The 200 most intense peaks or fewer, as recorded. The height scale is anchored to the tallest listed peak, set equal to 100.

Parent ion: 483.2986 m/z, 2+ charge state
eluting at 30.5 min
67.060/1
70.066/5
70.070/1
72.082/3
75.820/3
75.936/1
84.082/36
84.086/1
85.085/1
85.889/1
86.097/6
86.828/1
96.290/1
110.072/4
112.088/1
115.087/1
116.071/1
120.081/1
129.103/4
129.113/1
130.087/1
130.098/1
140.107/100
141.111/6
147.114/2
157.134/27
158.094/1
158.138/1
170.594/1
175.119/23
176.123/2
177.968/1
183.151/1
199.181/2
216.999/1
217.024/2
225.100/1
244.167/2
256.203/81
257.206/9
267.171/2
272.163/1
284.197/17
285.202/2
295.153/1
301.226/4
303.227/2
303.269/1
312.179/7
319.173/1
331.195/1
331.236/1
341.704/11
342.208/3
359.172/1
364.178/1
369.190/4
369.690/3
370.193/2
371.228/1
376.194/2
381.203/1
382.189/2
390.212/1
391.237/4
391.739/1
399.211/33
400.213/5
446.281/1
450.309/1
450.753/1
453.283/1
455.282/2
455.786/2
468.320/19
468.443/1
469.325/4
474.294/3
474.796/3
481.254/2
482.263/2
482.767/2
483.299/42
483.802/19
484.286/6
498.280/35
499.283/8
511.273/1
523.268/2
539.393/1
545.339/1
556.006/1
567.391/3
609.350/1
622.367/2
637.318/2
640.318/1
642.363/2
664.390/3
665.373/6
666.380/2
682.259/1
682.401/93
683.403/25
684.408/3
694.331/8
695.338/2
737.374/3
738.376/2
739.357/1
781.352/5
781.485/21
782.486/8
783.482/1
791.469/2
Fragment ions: y1 +R = 175.119 | y2 +H = 312.179 | y3 +S = 399.211 | y4 +V = 498.280 | y5 +K(+56.03) = 682.401 | y5++ = 341.704 | y6++ +V = 391.237 | b2 +K(+56.03)V = 284.197 | b3 +K(+56.03) = 468.320 | b4 +V = 567.391 | y1-NH3 = 158.094 | y2-NH3 = 295.153 | y3-H2O = 381.203 | y4-NH3 = 481.254 | y5-H2O = 664.390 | y5-NH3 = 665.373 | b2-NH3 = 267.171 | b3-H2O = 450.309 | a1 = 157.134 | a2 = 256.203 | a4 = 539.393 | prec-H2O++ = 474.294 | prec++ = 483.299 | internal SH = 225.100 | internal K(+56.03)VS = 371.228 | V immonium = 72.082 | H immonium = 110.072 | R-NH3 immonium = 112.088 | R immonium = 129.113 | a1 M+1 = 158.138 | y1 M+1 = 176.123 | a2 M+1 = 257.206 | b2 M+1 = 285.202 | y5++ M+1 = 342.208 | y6++ M+1 = 391.739 | y3 M+1 = 400.213 | b3 M+1 = 469.325 | prec-H2O++ M+1 = 474.796 | prec++ M+1 = 483.802 | y4 M+1 = 499.283 | y5-NH3 M+1 = 666.380 | y5 M+1 = 683.403 | y5 M+2 = 684.408
Possible identities:
1. K(+56.03)VK(+56.03)VSHR, probable, 85%
2. (+56.03)-KVK(+56.03)VSHR, outside chance, 5%
Modifications: propionylation on K1 and propionylation on K3 | Monoisotopic mass: 964.5818 Da | Precursor mass error: +0.9 ppm | Intensity explained: 64% | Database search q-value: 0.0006 | Protein: Regulator of chromosome condensation (RCC1, P18754) | Residues: 22-28 | Taxon: Homo sapiens | Order taken from the database: none

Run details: The specimen is from Homo sapiens. Sample conditions: strain: U2OS; material: cells (histone gel bands from total extract). Peptides were produced with trypsin as the protease. The spectra come from Q Exactive HF, and fragmentation was by HCD.